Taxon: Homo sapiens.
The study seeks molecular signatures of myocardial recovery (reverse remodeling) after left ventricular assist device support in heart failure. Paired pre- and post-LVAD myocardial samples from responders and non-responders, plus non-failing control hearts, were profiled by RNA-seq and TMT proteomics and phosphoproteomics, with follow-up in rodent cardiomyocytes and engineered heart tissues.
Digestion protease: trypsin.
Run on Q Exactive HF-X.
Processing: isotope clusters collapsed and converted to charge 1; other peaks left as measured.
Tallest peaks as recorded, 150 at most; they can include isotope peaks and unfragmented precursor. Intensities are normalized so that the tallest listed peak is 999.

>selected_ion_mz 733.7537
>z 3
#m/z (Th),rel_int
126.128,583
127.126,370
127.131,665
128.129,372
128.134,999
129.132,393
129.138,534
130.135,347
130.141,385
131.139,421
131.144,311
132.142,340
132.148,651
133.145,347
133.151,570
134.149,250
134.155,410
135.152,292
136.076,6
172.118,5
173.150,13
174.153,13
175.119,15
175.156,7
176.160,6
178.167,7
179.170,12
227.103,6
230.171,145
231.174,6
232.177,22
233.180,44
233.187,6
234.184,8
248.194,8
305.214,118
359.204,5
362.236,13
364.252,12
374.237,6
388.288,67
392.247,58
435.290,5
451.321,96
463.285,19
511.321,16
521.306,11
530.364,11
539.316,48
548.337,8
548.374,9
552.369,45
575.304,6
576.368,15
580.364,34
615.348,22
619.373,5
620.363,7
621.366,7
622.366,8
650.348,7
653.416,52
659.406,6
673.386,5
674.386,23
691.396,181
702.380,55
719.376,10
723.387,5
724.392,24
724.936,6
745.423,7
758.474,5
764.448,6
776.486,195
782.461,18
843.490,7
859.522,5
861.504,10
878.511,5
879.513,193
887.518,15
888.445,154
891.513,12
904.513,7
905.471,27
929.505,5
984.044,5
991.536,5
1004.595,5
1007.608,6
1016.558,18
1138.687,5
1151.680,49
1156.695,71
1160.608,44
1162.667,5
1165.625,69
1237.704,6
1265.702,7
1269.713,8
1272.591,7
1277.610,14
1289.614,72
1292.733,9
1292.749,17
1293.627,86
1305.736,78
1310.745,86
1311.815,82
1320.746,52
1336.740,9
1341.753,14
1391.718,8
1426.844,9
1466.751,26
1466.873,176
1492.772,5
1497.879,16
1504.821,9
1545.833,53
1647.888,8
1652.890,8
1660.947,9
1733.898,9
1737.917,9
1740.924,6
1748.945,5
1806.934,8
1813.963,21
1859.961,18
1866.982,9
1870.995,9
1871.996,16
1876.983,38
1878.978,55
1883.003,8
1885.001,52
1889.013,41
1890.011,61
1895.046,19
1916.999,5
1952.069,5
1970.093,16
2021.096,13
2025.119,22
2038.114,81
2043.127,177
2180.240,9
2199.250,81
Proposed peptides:
- (tmtpro)-SFYADK(tmtpro)PETTK(tmtpro) (99%)
Chemical formula: C82[13C]21H162N16[15N]6O29
Theoretical neutral mass: 2198.2405 Da
Precursor mass error: -0.5 ppm
Intensity explained: 77%
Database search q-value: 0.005
Source protein: Alpha-1-acid glycoprotein 2 (ORM2, P19652)
Species: Homo sapiens
Neutral mass: 2198.239 Da
Specificity: one end was not made by the enzyme
Order taken from the database: none
Fragment ions: reporter ion = 126.13, reporter ion = 127.13, reporter ion = 127.13, reporter ion = 128.13, reporter ion = 128.13, reporter ion = 129.13, reporter ion = 129.14, reporter ion = 130.14, reporter ion = 130.14, reporter ion = 131.14, reporter ion = 131.14, reporter ion = 132.14, reporter ion = 132.15, reporter ion = 133.15, reporter ion = 133.15, reporter ion = 134.15, reporter ion = 134.16, reporter ion = 135.15, Imm-Y = 136.08, cleaved tag = 305.21, a1 = 364.25, b1 = 392.25, y1 = 451.32, a2 = 511.32, b2-H2O = 521.31, b2 = 539.32, y2 = 552.37, ADK(tmtpro) internal = 619.37, y3 = 653.42, K(tmtpro)PE internal = 659.41, a3 = 674.39, b3 = 702.38, y4-H2O = 764.45, y4 = 782.46, y5-H2O = 861.50, y5 = 879.51, b5 = 888.45, y10²⁺ = 904.51, a6 = 1292.75, y6 = 1311.82, b6 = 1320.75, y7 = 1426.84, y8 = 1497.88, b9 = 1647.89, y9 = 1660.95, b10 = 1748.95, p = 2199.25